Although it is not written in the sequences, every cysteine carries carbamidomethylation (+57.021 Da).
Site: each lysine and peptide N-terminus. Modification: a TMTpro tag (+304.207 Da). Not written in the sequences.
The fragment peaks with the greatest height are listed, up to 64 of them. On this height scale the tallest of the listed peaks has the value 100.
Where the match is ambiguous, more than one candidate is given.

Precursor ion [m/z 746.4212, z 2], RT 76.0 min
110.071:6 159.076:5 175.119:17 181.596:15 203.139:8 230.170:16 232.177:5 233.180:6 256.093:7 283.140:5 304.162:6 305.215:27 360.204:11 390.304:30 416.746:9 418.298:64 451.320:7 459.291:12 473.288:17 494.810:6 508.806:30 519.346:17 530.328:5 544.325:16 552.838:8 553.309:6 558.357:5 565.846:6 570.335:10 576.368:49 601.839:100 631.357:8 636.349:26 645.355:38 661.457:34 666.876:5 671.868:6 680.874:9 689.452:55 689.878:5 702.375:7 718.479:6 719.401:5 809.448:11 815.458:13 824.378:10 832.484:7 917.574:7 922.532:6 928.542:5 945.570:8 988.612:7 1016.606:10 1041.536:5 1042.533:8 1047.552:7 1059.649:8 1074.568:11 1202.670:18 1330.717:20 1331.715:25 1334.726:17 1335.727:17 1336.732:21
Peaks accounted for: [(203.139, "y2 +AL"), (719.401, "b3 +REE"), (832.484, "b4 +L"), (945.570, "b5 +L"), (473.288, "b5++"), (1016.606, "b6 +A"), (508.806, "b6++"), (544.325, "b7++ +A"), (1202.670, "b8 +D"), (601.839, "b8++"), (645.355, "b9++ +S"), (680.874, "b10++ +A"), (702.375, "b3-NH3"), (815.458, "b4-NH3"), (928.542, "b5-NH3"), (636.349, "b9-H2O++"), (671.868, "b10-H2O++"), (917.574, "a5"), (988.612, "a6"), (305.215, "tag ion")]
Peptide call: REELLAADSAL (confidence 0.99)
Calculated mass: 1490.8265 Da
Precursor error: +0.9 ppm
Matched intensity: 37%
Protein: Sulfate anion transporter 1 (Slc26a1, P58735)
Organism: Mus musculus
Neutral mass: 1490.828 Da

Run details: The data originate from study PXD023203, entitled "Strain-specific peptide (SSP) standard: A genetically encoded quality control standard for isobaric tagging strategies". Sample organism: Mus musculus. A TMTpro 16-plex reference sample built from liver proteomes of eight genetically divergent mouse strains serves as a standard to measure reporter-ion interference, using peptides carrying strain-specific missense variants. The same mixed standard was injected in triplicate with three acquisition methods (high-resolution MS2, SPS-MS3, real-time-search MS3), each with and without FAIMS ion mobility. Sample details: material: liver; mixed channels: liver from 8 mouse strains (129S1/SvImJ, A/J, C57BL/6J, CAST/EiJ, NOD/ShiLtJ, NZO/HlLtJ, PWK/PhJ, WSB/EiJ). The enzyme used for digestion was trypsin. Instrument: Orbitrap Eclipse (fragmentation by HCD).